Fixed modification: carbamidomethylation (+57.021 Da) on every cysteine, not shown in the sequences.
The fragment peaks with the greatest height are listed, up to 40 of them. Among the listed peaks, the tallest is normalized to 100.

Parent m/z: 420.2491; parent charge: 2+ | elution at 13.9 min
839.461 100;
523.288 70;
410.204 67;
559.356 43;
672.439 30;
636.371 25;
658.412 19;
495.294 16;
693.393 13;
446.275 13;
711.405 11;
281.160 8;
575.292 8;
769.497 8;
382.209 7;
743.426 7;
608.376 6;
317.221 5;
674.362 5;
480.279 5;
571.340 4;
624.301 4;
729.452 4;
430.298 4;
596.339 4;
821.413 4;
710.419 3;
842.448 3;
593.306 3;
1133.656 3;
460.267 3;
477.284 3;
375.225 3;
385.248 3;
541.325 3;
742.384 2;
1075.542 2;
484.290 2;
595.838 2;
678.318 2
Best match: no reliable match
Measured neutral mass: 838.484 Da

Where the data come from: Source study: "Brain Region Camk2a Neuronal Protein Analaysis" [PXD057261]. Source organism: Mus musculus. Camk2a+ excitatory neurons in mice were labelled in vivo with a cell-type-specific BONCAT tool (mutant PheRS expressed under Camk2a-Cre), brain regions were dissected, and labelled nascent proteins were enriched and analysed by LC-MS. These runs compare cortex from a BONCAT transgenic mouse with a wild-type background control to identify labelled neuronal proteins. Experimental condition: extract: BONCAT-labelled protein enrichment (DBCO beads). The peptides come from proteins digested with trypsin. Measured on timsTOF Pro.